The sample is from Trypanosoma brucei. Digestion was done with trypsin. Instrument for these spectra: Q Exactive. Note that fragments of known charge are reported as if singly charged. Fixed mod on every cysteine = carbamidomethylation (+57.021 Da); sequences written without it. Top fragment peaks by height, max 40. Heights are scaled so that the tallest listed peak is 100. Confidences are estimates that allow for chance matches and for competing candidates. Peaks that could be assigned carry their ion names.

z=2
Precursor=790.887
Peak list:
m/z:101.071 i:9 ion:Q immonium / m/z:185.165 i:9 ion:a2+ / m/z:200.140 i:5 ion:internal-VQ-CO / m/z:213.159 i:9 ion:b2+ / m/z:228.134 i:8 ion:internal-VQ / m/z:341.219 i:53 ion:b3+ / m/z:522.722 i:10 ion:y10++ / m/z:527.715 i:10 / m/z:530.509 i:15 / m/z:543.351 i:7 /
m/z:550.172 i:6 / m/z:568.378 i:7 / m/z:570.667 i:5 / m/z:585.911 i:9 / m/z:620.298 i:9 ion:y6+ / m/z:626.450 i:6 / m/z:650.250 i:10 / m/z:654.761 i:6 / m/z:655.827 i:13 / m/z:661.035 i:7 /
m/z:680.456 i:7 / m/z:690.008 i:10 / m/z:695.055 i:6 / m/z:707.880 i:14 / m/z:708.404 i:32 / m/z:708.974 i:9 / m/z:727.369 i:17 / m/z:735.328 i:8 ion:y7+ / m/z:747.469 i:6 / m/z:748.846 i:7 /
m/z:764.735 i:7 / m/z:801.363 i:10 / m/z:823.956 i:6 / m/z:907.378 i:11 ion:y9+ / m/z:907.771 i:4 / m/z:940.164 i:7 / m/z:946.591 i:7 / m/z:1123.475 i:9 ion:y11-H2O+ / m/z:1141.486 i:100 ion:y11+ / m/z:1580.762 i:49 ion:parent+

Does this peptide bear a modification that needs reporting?
Negative.

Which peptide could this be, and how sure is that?
IVQVPHGDDGGETTR (confidence 99%)

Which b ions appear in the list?
b2 and b3.

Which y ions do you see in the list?
y6, y7, y9, y10 and y11.

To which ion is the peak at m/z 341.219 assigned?
The ion observed at m/z 341.219 is b3+. It represents the first 3 residues (IVQ), charge 1+.